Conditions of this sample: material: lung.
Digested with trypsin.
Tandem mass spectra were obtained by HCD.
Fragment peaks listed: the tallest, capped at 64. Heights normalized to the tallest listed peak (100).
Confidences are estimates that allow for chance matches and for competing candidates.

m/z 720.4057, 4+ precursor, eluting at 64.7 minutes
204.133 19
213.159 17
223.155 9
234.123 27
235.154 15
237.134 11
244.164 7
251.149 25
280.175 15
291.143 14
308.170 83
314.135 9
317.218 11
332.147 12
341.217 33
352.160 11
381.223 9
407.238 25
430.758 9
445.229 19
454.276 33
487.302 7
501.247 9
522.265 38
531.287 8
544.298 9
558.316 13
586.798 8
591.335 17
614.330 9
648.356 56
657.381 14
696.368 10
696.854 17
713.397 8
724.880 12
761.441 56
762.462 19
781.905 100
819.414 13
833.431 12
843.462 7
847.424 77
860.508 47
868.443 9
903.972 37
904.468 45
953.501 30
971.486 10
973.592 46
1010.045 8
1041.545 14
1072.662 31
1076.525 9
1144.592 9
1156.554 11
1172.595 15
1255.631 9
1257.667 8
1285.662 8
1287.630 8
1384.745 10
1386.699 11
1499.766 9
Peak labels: [(204.13, "y2 +GK"), (317.22, "y3 +L"), (454.28, "y4 +H"), (591.34, "y5 +H"), (648.36, "y6 +G"), (761.44, "y7 +L"), (381.22, "y7²⁺"), (860.51, "y8 +V"), (430.76, "y8²⁺"), (973.59, "y9 +I"), (487.30, "y9²⁺"), (1072.66, "y10 +V"), (308.17, "b2 +[Carbamidomethyl]-LH"), (407.24, "b3 +V"), (522.27, "b4 +D"), (696.37, "b11²⁺"), (724.88, "b12²⁺ +G"), (781.91, "b13²⁺ +N"), (847.42, "b14²⁺ +M"), (903.97, "b15²⁺ +I"), (953.50, "b16²⁺ +V"), (1010.05, "b17²⁺ +I"), (280.18, "a2"), (213.16, "int(IV)"), (223.16, "int(HL-CO)"), (237.13, "int(HV)"), (251.15, "int(HL)"), (332.15, "int(GHH)"), (352.16, "int(HVD)"), (445.23, "int(LGHH)"), (904.47, "b15²⁺ isotope")]
Suggested sequence: [Carbamidomethyl]-LHVDPENFRLLGNMIVIVLGHHLGK, probability 35%; LH[Carbamidomethyl]VDPENFRLLGNMIVIVLGHHLGK, probability 35%
Neutral mass: 2877.594 Da